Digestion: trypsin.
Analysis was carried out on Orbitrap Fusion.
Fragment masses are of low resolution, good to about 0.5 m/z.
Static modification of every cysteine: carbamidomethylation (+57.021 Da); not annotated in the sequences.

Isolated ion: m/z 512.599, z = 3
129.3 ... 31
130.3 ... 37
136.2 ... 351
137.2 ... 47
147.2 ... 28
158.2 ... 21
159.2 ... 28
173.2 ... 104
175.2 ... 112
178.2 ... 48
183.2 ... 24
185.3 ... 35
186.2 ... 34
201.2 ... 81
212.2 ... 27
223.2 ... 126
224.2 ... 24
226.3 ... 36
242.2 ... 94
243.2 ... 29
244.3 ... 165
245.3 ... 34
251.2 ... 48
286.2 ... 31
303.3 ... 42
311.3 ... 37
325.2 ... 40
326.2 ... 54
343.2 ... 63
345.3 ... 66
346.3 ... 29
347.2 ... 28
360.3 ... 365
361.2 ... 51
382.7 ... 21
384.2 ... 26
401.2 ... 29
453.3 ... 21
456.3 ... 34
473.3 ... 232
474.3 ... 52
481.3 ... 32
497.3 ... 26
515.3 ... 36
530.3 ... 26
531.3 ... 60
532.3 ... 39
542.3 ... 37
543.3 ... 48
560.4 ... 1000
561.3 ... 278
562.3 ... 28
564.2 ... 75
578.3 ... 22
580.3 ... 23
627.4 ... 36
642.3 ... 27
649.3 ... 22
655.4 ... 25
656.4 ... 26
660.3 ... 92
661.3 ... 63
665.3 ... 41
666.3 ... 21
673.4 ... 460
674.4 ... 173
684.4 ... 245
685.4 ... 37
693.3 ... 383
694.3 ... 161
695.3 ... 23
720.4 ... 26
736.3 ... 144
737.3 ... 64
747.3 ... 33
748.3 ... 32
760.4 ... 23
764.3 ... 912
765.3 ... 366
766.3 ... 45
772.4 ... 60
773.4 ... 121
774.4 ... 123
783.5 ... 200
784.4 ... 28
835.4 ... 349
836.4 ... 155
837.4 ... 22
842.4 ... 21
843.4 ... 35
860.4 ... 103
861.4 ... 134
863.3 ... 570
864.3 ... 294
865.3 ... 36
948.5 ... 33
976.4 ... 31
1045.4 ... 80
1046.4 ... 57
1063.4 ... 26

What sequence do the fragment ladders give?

The 3+ precursor at m/z 512.599 corresponds to a neutral mass of 1534.775 Da.

y ions in order from the C-terminus, measured from water plus a proton (19.018):
y1 175.2: +156.2 = R
y3 360.3: +185.1 = a gap (could be A + N, or G + K/Q, in either order)
y4 473.3: +113.0 = L/I
y5 560.4: +87.1 = S
y6 673.4: +113.0 = L/I
y7 772.4: +99.0 = V
The gap from the last y ion to the whole peptide (MH+) is 763.4, which corresponds to a gap, not read here

Series: b; read from: N-terminus; start: a proton (1.007):
b? 401.2: +400.2 = a gap, not read here
b? 564.2: +163.0 = Y
b? 693.3: +129.1 = E
b? 764.3: +71.0 = A
b? 863.3: +99.0 = V
b? 976.4: +113.1 = L/I
b? 1063.4: +87.0 = S

Combined: <gap 400.2>YEAVLSL<gap 185.1>R. These steps give only the mass of each gap. Read L as L or I.

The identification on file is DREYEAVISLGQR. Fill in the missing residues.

Gap 400.2 -> DRE (400.171)
Gap 185.1 -> GQ (185.080)
The whole peptide comes to 1534.774 Da, against 1534.775 measured.

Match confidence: confident
Ion assignments: 560.4 y5 | 764.3 b6 | 863.3 b7 | 673.4 y6 | 693.3 b5 | 765.3 b6 isotope | 360.3 y3 | 136.2 immonium Y | 864.3 b7 isotope | 561.3 y5 isotope | 473.3 y4 | 674.4 y6 isotope | 694.3 b5 isotope | 175.2 y1 | 201.2 b3^2 | 1045.4 b9-18 | 564.2 b4 | 772.4 y7 | 1046.4 b9-18 isotope | 474.3 y4 isotope | 361.2 y3 isotope | 543.3 y5-17 | 542.3 y5-18 | 456.3 y4-17 | 976.4 b8 | 401.2 b3 | 1063.4 b9 | 384.2 b3-17 | 382.7 b6^2